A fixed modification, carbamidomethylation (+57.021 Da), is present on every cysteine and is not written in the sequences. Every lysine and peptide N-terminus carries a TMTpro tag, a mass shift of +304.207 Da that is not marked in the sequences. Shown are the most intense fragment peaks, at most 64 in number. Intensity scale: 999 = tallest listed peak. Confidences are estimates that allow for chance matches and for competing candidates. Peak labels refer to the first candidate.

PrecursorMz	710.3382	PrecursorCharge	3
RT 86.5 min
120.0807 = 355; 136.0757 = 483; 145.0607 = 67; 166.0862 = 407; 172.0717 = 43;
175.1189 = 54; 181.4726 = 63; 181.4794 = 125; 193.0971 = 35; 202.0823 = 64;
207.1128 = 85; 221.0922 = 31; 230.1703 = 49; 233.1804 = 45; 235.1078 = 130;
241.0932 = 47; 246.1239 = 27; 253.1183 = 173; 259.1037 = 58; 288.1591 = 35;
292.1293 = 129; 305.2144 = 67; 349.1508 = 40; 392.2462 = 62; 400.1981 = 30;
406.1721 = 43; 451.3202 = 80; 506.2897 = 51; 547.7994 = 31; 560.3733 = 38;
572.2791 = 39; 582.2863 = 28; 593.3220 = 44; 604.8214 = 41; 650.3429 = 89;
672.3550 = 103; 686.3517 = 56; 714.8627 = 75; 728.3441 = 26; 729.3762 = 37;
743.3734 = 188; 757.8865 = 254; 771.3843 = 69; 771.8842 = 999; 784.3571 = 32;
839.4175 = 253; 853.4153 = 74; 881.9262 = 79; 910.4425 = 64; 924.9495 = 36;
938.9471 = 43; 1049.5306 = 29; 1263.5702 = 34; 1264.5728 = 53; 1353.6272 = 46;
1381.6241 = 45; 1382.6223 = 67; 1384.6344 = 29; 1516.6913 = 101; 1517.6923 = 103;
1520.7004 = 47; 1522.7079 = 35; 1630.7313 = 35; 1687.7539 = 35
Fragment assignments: 166.0862 [y1 +F], 253.1183 [y2 +S], 1382.6223 [y14], 392.2462 [b1 +S], 506.2897 [b2 +N], 593.3220 [b3 +S], 650.3429 [b4 +G], 547.7994 [b7++ +PYR[Dimethyl]], 604.8214 [b9++ +GG], 686.3517 [b10++ +Y], 714.8627 [b11++ +G], 743.3734 [b12++ +G], 771.8842 [b13++ +G], 853.4153 [b14++ +Y], 881.9262 [b15++ +G], 938.9471 [b17++ +GG], 235.1078 [y2-H2O], 292.1293 [y3-H2O], 349.1508 [y4-H2O], 406.1721 [y5-H2O], 145.0607 [int SG], 172.0717 [int GGG], 193.0971 [int GY-CO], 202.0823 [int NS], 221.0922 [int GY], 241.0932 [int NSG-H2O], 259.1037 [int NSG], 120.0807 [Imm-F], 136.0757 [Imm-Y], 305.2144 [tag ion]
Possible sequences: {"SNSGPYR[Dimethyl]GGYGGGYGGGSF": 0.85}
PTMs: dimethylation on R7 | Precursor error: -0.3 ppm | Bonds covered: 15 of 18 | Source protein: Heterogeneous nuclear ribonucleoprotein A0 (Hnrnpa0, Q9CX86) | Residues: 287-305 | Observed mass: 2127.993 Da | Residues the ladder does not order: Y6-R7

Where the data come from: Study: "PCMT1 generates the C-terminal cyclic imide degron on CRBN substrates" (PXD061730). Species in the dataset: Homo sapiens and Mus musculus. The sample: run type: fraction series; material: hippocampus; tmt channels: wild type and Crbn knockout mice (4 each); fraction: 7. Digestion: trypsin. Recorded with HCD fragmentation (instrument: Orbitrap Eclipse).